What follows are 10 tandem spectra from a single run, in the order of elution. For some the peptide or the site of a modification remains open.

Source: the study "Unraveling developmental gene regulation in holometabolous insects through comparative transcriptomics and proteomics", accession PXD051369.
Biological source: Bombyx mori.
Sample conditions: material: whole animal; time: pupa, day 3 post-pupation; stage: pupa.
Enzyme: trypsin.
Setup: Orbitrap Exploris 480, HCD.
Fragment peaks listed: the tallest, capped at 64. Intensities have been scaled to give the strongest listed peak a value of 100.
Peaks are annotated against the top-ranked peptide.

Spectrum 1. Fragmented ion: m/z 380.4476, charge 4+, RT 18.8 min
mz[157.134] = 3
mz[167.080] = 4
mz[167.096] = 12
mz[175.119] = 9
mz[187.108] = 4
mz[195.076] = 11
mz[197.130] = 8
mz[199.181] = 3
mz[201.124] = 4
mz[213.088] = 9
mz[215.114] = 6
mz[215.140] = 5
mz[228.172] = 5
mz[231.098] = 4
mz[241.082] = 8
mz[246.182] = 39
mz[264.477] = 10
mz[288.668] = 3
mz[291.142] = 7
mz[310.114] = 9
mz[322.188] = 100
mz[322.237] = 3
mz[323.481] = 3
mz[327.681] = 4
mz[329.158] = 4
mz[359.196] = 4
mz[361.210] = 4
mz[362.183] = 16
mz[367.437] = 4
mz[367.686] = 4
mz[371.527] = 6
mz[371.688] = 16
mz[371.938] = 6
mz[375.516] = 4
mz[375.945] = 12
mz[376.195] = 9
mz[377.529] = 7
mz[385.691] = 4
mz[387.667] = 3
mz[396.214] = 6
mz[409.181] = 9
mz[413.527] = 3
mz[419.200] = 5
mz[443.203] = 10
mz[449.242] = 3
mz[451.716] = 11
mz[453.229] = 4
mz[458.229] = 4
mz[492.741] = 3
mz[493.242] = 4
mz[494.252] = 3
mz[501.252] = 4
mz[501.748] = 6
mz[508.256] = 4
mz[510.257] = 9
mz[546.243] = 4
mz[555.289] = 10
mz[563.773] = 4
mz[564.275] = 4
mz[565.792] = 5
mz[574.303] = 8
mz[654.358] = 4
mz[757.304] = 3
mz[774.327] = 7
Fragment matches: 246.182: y2; 361.210: y3; 555.289: y4; 654.358: y5; 327.681: y5(2+); 396.214: y6(2+); 264.477: y6(3+); 453.229: y7(2+); 510.257: y8(2+); 574.303: y9(2+); 458.229: b11(3+); 228.172: y2-H2O; 501.252: y8-H2O(2+); 501.748: y8-NH3(2+); 565.792: y9-NH3(2+); 241.082: b2-H2O; 231.098: a2; 375.945: parent-H2O(4+); 376.195: parent-NH3(4+); 409.181: int. VH(cam)D; 508.256: int. VH(cam)DV; 546.243: int. HVH(cam)D
Suggested sequence: EEIKNNHVH(cam)DVK, probability 75%

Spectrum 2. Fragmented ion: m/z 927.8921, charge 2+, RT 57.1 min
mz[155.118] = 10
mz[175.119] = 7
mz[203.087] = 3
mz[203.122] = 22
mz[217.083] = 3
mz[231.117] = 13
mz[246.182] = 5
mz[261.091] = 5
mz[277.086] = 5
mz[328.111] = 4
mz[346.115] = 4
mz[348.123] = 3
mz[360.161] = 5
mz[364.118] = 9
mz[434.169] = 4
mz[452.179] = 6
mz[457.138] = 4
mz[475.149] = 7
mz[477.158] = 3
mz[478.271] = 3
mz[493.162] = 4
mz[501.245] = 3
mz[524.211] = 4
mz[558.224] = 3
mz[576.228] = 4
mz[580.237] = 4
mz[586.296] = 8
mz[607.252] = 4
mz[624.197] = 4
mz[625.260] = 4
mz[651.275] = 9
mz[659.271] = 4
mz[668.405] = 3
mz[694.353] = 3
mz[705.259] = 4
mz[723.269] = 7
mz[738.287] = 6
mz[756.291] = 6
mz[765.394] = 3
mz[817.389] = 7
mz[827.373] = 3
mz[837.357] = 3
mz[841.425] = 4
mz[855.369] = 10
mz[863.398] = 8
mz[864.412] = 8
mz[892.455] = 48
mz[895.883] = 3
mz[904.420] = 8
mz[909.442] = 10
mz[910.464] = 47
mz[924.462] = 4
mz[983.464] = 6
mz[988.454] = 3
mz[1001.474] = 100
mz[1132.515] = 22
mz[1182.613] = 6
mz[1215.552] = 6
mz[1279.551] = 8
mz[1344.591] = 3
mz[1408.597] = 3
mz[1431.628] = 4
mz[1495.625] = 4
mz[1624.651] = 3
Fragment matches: 246.182: y2; 478.271: y4; 817.389: y8; 904.420: y9; 1001.474: y10; 501.245: y10(2+); 1132.515: y11; 1279.551: y12; 1408.597: y13; 1495.625: y14; 231.117: b2; 360.161: b3; 723.269: b6; 983.464: y10-H2O; 1215.552: y12-CH4SO; 1344.591: y13-CH4SO; 1431.628: y14-CH4SO; 558.224: b5-H2O; 659.271: b6-CH4SO; 705.259: b6-H2O; 203.122: a2; 217.083: int. ES; 261.091: int. ME; 277.086: int. EM(ox); 348.123: int. MES; 364.118: int. SEM(ox); 493.162: int. ESEM(ox); 524.211: int. PSGD(-h2o)GQ
Suggested sequence: VMESEM(ox)MPSGD(-h2o)GQTMVK, probability 80%

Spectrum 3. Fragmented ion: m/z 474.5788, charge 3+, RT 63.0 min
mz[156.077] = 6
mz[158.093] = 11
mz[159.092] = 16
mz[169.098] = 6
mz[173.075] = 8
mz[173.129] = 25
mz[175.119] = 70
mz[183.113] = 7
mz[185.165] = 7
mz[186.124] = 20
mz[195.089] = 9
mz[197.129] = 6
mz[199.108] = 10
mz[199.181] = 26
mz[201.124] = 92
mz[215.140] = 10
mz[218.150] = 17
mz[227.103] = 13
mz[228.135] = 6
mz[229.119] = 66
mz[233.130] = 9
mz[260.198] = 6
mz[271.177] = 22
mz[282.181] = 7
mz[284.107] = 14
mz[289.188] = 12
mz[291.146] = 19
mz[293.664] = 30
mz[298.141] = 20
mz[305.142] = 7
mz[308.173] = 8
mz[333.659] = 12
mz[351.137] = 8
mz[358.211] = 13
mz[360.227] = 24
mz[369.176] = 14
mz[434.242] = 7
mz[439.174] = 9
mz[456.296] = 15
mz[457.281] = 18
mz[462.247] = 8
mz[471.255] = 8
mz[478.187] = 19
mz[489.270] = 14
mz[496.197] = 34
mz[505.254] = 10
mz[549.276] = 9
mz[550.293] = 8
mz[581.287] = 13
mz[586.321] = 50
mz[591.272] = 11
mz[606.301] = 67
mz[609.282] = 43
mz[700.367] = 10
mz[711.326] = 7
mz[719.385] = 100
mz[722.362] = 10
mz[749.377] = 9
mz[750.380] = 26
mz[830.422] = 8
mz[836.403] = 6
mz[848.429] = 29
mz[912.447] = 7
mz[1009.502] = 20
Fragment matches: 218.150: y2; 289.188: y3; 360.227: y4; 489.270: y5; 586.321: y6; 293.664: y6(2+); 700.367: y7; 439.174: b3; 496.197: b4; 609.282: b5; 305.142: b5(2+); 722.362: b6; 836.403: b7; 201.124: y2-NH3; 271.177: y3-H2O; 471.255: y5-H2O; 284.107: b2-H2O; 478.187: b4-H2O; 591.272: b5-H2O; 581.287: a5; 298.141: int. PEA; 308.173: int. HGL; 369.176: int. PEAA
Suggested sequence: (ac)-MQHGLINPEAAAK, probability 85%
Mods: acetylation on the N-terminus
Explained intensity: 40%

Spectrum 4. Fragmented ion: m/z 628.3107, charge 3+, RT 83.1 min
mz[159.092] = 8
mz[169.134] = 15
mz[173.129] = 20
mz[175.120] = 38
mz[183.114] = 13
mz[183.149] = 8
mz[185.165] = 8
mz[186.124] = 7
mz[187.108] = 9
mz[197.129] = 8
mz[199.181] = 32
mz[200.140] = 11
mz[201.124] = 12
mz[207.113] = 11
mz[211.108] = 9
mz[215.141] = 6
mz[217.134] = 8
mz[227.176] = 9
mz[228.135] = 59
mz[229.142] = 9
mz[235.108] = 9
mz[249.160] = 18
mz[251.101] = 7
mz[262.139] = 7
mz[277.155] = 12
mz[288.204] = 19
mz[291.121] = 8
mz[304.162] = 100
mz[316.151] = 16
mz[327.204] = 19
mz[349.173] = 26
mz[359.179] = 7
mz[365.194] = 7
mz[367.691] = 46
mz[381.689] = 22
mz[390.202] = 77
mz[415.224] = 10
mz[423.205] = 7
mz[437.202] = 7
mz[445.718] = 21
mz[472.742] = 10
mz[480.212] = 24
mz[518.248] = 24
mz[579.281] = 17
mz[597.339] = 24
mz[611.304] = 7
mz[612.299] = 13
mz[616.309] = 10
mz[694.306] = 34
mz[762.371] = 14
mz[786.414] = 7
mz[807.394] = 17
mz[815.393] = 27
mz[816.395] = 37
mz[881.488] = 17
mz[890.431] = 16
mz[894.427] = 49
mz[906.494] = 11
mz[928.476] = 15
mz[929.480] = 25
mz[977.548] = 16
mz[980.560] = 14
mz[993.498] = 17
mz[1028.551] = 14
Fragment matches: 262.139: y2; 349.173: y3; 480.212: y4; 579.281: y5; 694.306: y6; 807.394: y7; 894.427: y8; 993.498: y9; 228.135: b2; 365.194: b3; 518.248: b4; 762.371: b6; 381.689: b6(2+); 890.431: b7; 445.718: b7(2+); 211.108: b2-NH3; 437.202: b7-NH3(2+); 200.140: a2; 316.151: int. SID
Suggested sequence: LNHH(ox)PFQVSIDVMSDK, probability 70%

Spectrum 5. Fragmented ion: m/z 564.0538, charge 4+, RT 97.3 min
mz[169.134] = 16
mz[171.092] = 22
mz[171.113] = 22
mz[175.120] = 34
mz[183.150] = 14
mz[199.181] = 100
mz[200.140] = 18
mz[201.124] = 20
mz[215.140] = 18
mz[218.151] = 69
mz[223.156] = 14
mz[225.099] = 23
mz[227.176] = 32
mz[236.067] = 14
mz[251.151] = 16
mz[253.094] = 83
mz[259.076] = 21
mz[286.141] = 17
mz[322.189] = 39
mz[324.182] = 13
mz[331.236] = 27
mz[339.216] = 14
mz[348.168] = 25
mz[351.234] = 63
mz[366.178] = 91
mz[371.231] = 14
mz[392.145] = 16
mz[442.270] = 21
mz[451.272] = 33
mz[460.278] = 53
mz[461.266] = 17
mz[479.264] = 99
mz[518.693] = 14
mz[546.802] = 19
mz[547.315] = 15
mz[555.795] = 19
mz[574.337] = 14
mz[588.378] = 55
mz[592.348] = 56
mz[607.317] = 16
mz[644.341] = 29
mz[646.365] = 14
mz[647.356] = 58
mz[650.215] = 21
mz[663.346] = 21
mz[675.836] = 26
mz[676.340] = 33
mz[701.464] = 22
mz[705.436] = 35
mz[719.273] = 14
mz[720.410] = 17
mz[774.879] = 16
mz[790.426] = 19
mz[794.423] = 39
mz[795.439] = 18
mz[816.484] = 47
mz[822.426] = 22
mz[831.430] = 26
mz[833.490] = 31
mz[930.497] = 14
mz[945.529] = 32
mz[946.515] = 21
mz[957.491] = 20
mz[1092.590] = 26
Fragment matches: 218.151: y2; 331.236: y3; 460.278: y4; 588.378: y5; 701.464: y6; 351.234: y6(2+); 816.484: y7; 945.529: y8; 1092.590: y9; 546.802: y9(2+); 774.879: y13(2+); 831.430: y14(2+); 676.340: y17(3+); 227.176: b2; 479.264: b4; 592.348: b5; 705.436: b6; 200.140: y2-H2O; 201.124: y2-NH3; 442.270: y4-H2O; 822.426: y14-H2O(2+); 574.337: b5-H2O; 199.181: a2; 223.156: int. HI-CO; 225.099: int. DH-CO; 251.151: int. HI; 253.094: int. DH; 366.178: int. LDH; 371.231: int. IKE; 392.145: int. FED
Suggested sequence: LLDHILQ(-nh3)PTM(ox)FEDIKEIAK, probability 40%

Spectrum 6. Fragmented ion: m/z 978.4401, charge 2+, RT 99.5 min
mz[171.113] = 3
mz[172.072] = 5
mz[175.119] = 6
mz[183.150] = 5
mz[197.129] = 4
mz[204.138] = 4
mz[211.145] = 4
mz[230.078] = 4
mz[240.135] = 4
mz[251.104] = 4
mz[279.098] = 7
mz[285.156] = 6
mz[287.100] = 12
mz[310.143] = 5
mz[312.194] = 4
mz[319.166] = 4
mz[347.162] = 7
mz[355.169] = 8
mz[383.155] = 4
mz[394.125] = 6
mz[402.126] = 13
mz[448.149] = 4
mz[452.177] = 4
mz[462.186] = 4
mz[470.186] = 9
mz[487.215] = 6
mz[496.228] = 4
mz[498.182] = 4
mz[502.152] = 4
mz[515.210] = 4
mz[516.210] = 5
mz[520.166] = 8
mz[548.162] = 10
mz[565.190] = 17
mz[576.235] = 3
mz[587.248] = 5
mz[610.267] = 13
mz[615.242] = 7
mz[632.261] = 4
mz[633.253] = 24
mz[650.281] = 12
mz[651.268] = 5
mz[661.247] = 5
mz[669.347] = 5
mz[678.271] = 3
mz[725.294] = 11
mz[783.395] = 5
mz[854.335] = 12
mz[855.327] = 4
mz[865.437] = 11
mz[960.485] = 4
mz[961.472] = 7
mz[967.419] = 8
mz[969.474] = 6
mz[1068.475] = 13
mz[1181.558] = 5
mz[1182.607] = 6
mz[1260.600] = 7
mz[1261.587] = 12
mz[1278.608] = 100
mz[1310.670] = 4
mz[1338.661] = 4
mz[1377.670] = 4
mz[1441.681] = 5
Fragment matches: 310.143: y2; 496.228: y3; 610.267: y4; 725.294: y5; 854.335: y6; 967.419: y7; 1068.475: y8; 1181.558: y9; 1278.608: y10; 279.098: b2; 394.125: b3; 565.190: b5; 678.271: b6; 1260.600: y10-H2O; 1261.587: y10-NH3; 548.162: b5-NH3; 661.247: b6-NH3; 251.104: a2; 650.281: a6; 171.113: int. GI; 172.072: int. NG; 183.150: int. IP-CO; 211.145: int. IP; 230.078: int. DN; 285.156: int. NGI; 287.100: int. DNG; 312.194: int. PLT; 402.126: int. DDNG; 669.347: int. PLTLED
Suggested sequence: YDDNGIPLTLEDNWM(diox)K, probability 80%; alternatively YDDNGIPLTLEDNW(diox)MK, probability 5%
These differ only in where the modification sits.

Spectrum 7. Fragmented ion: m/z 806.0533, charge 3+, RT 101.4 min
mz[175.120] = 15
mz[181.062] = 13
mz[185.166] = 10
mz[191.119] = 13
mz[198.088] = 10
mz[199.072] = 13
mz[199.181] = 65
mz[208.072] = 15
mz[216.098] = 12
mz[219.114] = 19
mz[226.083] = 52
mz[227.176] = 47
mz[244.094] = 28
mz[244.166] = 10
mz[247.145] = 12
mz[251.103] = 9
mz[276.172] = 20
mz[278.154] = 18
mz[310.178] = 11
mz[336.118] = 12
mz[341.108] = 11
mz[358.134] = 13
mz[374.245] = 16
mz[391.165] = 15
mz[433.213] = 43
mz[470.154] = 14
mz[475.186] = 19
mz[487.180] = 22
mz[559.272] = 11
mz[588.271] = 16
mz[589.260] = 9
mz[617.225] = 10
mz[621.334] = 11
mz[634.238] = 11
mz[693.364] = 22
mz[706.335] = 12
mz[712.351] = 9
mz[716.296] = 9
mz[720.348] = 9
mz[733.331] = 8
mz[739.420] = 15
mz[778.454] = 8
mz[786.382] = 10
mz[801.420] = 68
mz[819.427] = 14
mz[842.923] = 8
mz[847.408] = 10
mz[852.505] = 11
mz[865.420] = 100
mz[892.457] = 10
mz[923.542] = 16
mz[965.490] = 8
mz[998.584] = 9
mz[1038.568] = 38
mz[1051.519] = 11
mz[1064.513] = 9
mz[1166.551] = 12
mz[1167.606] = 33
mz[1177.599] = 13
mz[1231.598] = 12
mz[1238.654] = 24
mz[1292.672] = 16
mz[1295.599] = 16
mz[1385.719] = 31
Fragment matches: 278.154: y2; 621.334: y5; 865.420: y7; 433.213: y7(2+); 1051.519: y9; 1166.551: y10; 1295.599: y11; 712.351: y12(2+); 965.490: y16(2+); 244.094: b2; 358.134: b3; 487.180: b4; 801.420: y7-CH4SO; 847.408: y7-H2O; 1231.598: y11-CH4SO; 226.083: b2-H2O; 341.108: b3-NH3; 470.154: b4-NH3; 617.225: b5-NH3; 716.296: b6-NH3; 216.098: a2; 391.165: int. NEF; 475.186: int. PM(ox)TE; 588.271: int. PM(ox)TEI
Suggested sequence: (ac)-NSNEFVIFKEDSVPM(ox)TEIMK, probability 65%

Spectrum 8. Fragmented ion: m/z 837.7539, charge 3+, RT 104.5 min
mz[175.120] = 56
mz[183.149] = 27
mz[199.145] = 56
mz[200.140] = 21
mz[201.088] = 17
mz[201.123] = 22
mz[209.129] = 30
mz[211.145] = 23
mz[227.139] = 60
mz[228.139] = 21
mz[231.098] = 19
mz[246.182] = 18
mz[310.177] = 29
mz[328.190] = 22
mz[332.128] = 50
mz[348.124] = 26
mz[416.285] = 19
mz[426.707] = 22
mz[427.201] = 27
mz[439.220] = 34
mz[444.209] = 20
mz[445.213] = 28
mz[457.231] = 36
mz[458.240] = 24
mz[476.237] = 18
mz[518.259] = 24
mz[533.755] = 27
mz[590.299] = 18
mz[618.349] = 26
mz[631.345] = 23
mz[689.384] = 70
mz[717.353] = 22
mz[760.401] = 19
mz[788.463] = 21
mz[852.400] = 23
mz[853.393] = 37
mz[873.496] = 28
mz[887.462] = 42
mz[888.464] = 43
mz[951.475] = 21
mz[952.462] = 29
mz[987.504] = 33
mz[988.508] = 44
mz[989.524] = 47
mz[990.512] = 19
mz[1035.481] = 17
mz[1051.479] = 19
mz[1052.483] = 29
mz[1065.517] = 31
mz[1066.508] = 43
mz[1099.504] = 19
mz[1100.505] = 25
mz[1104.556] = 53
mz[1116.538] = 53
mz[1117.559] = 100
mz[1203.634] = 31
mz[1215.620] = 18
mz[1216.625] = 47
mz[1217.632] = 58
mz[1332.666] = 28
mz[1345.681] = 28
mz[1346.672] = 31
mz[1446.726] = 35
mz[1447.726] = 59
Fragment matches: no assignments
Suggested sequence: no peptide assigned

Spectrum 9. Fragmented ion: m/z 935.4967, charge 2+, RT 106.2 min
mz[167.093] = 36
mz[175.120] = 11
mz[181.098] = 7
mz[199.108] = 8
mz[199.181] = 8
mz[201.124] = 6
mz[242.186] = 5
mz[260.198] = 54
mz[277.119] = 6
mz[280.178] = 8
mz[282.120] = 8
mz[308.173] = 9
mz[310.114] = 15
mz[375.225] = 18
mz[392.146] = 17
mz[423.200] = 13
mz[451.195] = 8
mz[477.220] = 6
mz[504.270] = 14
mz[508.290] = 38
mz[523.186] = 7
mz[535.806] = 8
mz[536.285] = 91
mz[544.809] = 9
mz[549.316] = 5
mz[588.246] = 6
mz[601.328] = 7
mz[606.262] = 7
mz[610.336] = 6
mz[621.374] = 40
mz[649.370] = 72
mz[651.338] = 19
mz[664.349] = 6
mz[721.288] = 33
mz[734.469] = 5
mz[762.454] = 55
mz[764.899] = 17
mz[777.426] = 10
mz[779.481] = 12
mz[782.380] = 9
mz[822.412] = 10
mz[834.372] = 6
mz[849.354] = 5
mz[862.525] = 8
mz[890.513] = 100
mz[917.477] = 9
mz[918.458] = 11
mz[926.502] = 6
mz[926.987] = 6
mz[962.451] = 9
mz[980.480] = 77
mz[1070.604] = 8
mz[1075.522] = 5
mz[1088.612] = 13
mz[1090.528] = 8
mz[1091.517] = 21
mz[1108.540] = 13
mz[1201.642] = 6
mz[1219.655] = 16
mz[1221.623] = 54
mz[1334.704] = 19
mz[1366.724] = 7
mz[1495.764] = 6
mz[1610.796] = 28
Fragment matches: 260.198: y2; 375.225: y3; 504.270: y4; 651.338: y5; 782.380: y6; 980.480: y8; 1108.540: y9; 1221.623: y10; 1334.704: y11; 764.899: y12(2+); 822.412: y13(2+); 536.285: b4; 649.370: b5; 762.454: b6; 890.513: b7; 1088.612: b9; 544.809: b9(2+); 1219.655: b10; 610.336: b10(2+); 1366.724: b11; 1495.764: b12; 1610.796: b13; 242.186: y2-H2O; 1090.528: y9-H2O; 1091.517: y9-NH3; 1070.604: b9-H2O; 535.806: b9-H2O(2+); 1201.642: b10-H2O; 601.328: b10-H2O(2+); 199.181: a2; 508.290: a4; 621.374: a5; 926.987: parent-NH3(2+); 181.098: int. PT-H2O; 199.108: int. PT; 277.119: int. FE; 280.178: int. H(cam)I-CO; 282.120: int. DH(cam)-CO; 308.173: int. H(cam)I; 310.114: int. DH(cam); 392.146: int. FED; 423.200: int. LDH(cam); 477.220: int. PTMF; 523.186: int. MFED; 549.316: int. H(cam)ILQ; 606.262: int. PTMFE; 721.288: int. PTMFED
Suggested sequence: LLDH(cam)ILQPTMFEDIK, probability 75%

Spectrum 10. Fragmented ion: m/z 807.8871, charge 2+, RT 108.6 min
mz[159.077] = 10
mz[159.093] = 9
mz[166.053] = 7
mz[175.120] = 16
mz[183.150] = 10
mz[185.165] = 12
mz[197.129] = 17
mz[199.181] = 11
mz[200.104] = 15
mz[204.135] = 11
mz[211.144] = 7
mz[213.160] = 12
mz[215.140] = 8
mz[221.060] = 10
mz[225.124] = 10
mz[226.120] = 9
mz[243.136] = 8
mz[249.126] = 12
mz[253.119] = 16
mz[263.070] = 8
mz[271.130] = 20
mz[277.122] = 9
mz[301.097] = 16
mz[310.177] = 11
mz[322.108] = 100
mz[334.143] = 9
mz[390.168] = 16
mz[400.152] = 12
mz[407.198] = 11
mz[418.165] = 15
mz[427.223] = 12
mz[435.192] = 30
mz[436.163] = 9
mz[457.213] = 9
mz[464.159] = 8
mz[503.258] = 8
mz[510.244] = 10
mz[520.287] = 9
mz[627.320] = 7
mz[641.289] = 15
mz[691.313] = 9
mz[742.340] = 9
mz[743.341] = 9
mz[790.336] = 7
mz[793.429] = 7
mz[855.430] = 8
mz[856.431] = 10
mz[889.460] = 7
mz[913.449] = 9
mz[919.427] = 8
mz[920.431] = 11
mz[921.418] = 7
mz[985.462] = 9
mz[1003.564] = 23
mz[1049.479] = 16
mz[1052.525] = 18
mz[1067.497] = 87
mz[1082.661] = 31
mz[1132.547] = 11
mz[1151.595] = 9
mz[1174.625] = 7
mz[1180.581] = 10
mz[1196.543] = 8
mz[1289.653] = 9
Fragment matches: 510.244: y4; 641.289: y5; 1067.497: y9; 1180.581: y10; 159.077: b2; 322.108: b3; 435.192: b4; 1049.479: y9-H2O; 627.320: b6-H2O; 407.198: a4; 334.143: int. GM(diox)L; 427.223: int. PTLD
Suggested sequence: TGM(diox)LLPTLDMTMMK, probability 40%